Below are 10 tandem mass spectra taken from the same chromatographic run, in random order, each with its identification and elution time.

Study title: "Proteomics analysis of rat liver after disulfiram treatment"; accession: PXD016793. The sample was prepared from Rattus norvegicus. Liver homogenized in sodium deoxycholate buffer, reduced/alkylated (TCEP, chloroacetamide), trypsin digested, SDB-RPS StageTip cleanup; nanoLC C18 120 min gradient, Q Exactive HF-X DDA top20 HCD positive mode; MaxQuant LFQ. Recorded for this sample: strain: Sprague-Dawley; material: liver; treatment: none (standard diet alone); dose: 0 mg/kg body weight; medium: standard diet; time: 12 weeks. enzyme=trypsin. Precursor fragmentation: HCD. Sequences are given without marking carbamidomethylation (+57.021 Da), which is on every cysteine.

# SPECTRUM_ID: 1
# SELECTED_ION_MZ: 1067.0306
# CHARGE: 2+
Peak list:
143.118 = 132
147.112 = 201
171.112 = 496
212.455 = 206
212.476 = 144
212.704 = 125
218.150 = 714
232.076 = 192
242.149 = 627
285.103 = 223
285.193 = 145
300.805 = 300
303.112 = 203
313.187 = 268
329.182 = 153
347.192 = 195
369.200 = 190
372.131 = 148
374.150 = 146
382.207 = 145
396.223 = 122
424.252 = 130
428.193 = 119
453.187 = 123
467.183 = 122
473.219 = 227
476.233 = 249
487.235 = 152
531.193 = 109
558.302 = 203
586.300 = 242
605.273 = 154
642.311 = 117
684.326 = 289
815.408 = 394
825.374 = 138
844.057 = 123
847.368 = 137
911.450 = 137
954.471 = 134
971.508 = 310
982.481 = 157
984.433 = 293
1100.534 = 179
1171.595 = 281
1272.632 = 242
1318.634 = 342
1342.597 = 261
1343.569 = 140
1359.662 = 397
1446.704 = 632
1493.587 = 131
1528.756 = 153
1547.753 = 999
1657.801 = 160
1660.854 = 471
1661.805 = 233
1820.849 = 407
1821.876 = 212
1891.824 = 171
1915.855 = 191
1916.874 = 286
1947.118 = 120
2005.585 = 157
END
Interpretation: VAAACLTSSTAERPLEEEAK, confident
Annotated peaks:
147.112 → y1
218.150 → y2
347.192 → y3
476.233 → y4
605.273 → y5
815.408 → y7
971.508 → y8
1171.595 → y10
1272.632 → y11
1359.662 → y12
1446.704 → y13
1547.753 → y14
1660.854 → y15
1820.849 → y16
171.112 → b2
242.149 → b3
313.187 → b4
473.219 → b5
586.300 → b6
1318.634 → b13
1528.756 → b15
1657.801 → b16
329.182 → y3-H2O
954.471 → y8-NH3
143.118 → a2
285.193 → a4
558.302 → a6
232.076 → int AC
303.112 → int AAC
374.150 → int AAAC
Retention time: 72.6 min

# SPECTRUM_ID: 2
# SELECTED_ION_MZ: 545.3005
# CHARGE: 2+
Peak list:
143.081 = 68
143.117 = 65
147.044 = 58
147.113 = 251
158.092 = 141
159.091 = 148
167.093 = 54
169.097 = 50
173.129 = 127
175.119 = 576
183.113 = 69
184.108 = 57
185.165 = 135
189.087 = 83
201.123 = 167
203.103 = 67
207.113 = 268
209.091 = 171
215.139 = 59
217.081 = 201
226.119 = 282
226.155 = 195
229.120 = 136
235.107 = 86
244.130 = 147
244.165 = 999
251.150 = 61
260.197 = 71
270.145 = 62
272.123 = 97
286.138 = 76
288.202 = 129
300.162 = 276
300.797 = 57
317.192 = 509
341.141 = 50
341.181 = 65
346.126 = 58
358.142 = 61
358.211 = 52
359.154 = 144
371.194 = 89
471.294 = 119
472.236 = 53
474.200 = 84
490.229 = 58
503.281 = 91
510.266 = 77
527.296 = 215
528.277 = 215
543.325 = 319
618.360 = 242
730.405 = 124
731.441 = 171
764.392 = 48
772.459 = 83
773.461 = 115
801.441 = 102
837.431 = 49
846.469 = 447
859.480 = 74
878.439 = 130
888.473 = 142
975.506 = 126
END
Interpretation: DKDLFGGLPK, confident
Annotated peaks:
147.113 → y1
244.165 → y2
471.294 → y5
618.360 → y6
731.441 → y7
846.469 → y8
244.130 → b2
359.154 → b3
472.236 → b4
226.155 → y2-H2O
226.119 → b2-H2O
341.141 → b3-H2O
Retention time: 83.8 min

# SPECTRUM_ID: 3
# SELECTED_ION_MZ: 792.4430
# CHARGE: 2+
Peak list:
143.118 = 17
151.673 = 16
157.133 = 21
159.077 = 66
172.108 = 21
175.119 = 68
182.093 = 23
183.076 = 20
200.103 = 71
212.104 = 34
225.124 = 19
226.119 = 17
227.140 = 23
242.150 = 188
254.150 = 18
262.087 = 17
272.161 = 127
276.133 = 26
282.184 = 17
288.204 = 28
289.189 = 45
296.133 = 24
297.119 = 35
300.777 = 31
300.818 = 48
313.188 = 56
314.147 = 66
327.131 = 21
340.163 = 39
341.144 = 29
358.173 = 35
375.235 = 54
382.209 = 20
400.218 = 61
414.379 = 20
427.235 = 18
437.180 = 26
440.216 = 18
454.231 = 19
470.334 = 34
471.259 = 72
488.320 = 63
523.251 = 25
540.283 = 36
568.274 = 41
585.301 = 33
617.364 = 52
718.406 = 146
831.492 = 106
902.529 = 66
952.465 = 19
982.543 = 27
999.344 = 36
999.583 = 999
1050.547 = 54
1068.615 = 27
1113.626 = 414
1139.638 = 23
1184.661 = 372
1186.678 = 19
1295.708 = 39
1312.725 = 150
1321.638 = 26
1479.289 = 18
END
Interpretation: SAIQANPALTELSLR, confident
Annotated peaks:
175.119 → y1
288.204 → y2
375.235 → y3
488.320 → y4
617.364 → y5
718.406 → y6
831.492 → y7
902.529 → y8
999.583 → y9
1113.626 → y10
1184.661 → y11
1312.725 → y12
159.077 → b2
272.161 → b3
400.218 → b4
471.259 → b5
585.301 → b6
1295.708 → y12-NH3
254.150 → b3-H2O
382.209 → b4-H2O
454.231 → b5-NH3
568.274 → b6-NH3
172.108 → int QA-CO
200.103 → int QA
212.104 → int NP
242.150 → int IQ
282.184 → int PAL
313.188 → int AIQ
314.147 → int QAN
Retention time: 110.1 min

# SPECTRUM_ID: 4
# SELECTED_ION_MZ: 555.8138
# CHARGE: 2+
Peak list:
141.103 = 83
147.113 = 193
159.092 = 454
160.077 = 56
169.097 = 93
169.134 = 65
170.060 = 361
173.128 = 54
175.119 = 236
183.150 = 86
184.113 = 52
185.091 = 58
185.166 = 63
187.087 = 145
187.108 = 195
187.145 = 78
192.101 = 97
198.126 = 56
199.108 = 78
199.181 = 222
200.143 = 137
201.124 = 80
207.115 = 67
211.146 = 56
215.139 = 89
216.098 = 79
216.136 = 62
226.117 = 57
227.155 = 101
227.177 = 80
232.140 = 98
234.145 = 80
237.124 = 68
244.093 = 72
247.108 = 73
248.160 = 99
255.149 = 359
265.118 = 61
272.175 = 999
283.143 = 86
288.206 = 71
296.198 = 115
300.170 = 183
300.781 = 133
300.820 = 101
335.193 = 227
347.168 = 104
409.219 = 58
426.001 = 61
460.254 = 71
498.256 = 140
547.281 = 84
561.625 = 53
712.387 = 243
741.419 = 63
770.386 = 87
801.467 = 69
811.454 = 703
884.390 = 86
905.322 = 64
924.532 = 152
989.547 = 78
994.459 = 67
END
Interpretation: WIVTLYTSK, confident
Annotated peaks:
147.113 → y1
234.145 → y2
335.193 → y3
498.256 → y4
712.387 → y6
811.454 → y7
924.532 → y8
300.170 → b2
216.136 → y2-H2O
272.175 → a2
173.128 → int VT-CO
187.145 → int TL-CO
201.124 → int VT
215.139 → int TL
237.124 → int YT-CO
247.108 → int YT-H2O
265.118 → int YT
159.092 → imm. W
Retention time: 106.5 min

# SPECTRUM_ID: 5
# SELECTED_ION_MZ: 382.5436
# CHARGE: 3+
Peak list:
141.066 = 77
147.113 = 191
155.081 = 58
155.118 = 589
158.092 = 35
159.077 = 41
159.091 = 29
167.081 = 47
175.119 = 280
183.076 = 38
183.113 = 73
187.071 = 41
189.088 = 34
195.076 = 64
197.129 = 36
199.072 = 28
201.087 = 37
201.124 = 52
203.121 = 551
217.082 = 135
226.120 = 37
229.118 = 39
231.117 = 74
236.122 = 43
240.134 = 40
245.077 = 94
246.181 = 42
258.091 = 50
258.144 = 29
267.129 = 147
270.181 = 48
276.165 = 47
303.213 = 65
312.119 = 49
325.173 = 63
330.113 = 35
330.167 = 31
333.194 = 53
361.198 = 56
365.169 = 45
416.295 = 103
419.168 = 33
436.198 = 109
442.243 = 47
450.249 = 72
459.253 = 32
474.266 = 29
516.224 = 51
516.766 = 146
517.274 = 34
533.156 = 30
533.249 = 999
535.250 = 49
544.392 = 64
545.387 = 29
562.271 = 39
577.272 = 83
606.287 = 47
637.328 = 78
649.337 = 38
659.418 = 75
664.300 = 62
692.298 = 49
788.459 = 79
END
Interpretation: LDEEDKLKR, confident
Annotated peaks:
175.119 → y1
303.213 → y2
416.295 → y3
544.392 → y4
659.418 → y5
788.459 → y6
459.253 → y7²⁺
516.766 → y8²⁺
229.118 → b2
158.092 → y1-NH3
450.249 → y7-H2O²⁺
201.124 → a2
330.167 → a3
Retention time: 29.2 min

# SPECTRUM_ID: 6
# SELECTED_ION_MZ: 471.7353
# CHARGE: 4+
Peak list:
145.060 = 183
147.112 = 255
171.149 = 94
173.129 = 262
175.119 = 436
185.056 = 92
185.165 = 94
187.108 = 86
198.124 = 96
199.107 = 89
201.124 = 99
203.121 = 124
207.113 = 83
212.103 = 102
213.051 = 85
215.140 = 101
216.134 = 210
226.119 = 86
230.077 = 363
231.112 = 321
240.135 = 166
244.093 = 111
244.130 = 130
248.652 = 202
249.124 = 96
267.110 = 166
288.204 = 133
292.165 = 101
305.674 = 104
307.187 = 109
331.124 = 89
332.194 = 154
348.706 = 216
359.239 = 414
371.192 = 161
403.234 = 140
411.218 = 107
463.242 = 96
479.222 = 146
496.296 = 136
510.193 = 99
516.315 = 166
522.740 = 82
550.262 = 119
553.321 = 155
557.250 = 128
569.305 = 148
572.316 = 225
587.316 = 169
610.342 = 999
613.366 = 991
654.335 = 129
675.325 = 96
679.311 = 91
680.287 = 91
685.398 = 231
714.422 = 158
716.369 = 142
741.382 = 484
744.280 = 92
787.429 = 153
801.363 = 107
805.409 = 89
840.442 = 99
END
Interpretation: SGVYKHEAGDVMGGHAIR, confident
Annotated peaks:
175.119 → y1
288.204 → y2
359.239 → y3
496.296 → y4
248.652 → y4²⁺
553.321 → y5
610.342 → y6
305.674 → y6²⁺
741.382 → y7
371.192 → y7²⁺
840.442 → y8
675.325 → y13²⁺
145.060 → b2
244.130 → b3
522.740 → b10²⁺
226.119 → b3-H2O
654.335 → b6-H2O
216.134 → a3
244.093 → int AGD
Retention time: 46.4 min

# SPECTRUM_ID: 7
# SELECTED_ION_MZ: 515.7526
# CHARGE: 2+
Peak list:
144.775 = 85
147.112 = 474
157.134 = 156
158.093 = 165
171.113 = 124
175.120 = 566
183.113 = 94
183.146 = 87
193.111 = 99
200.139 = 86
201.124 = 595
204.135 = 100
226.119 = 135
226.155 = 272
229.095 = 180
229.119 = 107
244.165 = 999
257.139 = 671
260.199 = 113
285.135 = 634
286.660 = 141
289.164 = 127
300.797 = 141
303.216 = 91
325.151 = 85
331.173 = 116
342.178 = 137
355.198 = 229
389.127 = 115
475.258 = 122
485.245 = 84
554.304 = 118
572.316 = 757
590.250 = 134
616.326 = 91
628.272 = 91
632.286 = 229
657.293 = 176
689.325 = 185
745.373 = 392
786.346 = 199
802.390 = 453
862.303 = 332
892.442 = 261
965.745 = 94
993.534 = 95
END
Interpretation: HFISGDEPK via the M+1 peak, probable; alternatively NNLVDADNR, unlikely
Another sequence also explains some of the peaks.
Annotated peaks (first sequence):
147.112 → y1
244.165 → y2
632.286 → y6
745.373 → y7
892.442 → y8
285.135 → b2
485.245 → b4
657.293 → b6
786.346 → b7
226.155 → y2-H2O
355.198 → y3-H2O
257.139 → a2
183.113 → int IS-H2O
201.124 → int IS
389.127 → int SGDE
Retention time: 36.1 min

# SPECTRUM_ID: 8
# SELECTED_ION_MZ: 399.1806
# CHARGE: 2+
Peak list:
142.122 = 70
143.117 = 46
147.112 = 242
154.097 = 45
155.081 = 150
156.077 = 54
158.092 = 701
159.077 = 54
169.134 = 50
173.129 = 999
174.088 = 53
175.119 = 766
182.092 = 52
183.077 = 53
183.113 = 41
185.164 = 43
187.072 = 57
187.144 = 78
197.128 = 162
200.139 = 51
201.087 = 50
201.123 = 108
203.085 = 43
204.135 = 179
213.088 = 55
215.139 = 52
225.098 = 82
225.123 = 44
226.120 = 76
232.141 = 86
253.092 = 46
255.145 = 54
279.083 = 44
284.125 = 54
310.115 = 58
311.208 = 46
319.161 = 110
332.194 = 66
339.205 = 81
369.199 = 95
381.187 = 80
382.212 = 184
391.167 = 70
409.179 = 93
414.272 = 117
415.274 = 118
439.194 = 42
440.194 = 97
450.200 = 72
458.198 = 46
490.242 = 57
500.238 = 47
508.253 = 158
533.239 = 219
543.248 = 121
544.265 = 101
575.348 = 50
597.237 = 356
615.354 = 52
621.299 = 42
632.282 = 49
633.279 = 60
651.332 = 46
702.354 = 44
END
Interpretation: SIM(ox)MDGK, probable; alternatively SIMM(ox)DGK, unlikely
Positional isomers that this scan does not fully resolve.
Annotated peaks (first sequence):
147.112 → y1
204.135 → y2
319.161 → y3
450.200 → y4
597.237 → y5
201.123 → b2
533.239 → y5-CH4SO
183.113 → b2-H2O
173.129 → a2
Retention time: 31.4 min

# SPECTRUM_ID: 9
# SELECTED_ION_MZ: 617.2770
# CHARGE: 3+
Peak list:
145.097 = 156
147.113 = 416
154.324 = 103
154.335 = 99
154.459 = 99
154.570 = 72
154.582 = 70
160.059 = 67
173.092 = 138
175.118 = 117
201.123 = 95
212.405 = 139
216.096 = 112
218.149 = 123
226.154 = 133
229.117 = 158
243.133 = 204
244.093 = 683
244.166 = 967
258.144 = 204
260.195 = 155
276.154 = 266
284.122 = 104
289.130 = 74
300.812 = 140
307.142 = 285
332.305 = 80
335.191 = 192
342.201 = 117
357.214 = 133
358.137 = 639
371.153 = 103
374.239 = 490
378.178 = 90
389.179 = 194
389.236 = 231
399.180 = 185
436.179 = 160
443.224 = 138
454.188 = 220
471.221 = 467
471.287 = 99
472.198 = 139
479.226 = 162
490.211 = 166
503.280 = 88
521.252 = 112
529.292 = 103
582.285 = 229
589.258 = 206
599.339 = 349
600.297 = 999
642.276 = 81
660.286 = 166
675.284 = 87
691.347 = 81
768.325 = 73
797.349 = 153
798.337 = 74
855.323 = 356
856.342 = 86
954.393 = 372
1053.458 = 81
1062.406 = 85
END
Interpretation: KGSGSNEHVVTCDTACK, confident
Annotated peaks:
147.113 → y1
307.142 → y2
378.178 → y3
479.226 → y4
855.323 → y7
954.393 → y8
1053.458 → y9
660.286 → b7
797.349 → b8
399.180 → b8²⁺
289.130 → y2-H2O
642.276 → b7-H2O
Retention time: 25.7 min

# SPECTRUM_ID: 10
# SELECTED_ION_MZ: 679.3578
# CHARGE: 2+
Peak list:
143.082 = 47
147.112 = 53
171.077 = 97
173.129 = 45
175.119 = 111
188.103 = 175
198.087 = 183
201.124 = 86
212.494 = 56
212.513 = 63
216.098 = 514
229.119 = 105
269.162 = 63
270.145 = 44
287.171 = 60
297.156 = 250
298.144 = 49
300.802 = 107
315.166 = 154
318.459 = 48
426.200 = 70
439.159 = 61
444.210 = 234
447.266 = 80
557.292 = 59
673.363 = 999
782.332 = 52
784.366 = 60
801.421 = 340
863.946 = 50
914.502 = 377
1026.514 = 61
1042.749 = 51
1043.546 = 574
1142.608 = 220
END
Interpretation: NTVELQPESGKR, confident
Annotated peaks:
175.119 → y1
447.266 → y4
673.363 → y6
801.421 → y7
914.502 → y8
1043.546 → y9
1142.608 → y10
216.098 → b2
315.166 → b3
444.210 → b4
557.292 → b5
1026.514 → y9-NH3
198.087 → b2-H2O
297.156 → b3-H2O
426.200 → b4-H2O
188.103 → a2
287.171 → a3
173.129 → int TV-CO
201.124 → int TV
229.119 → int VE
Retention time: 38.3 min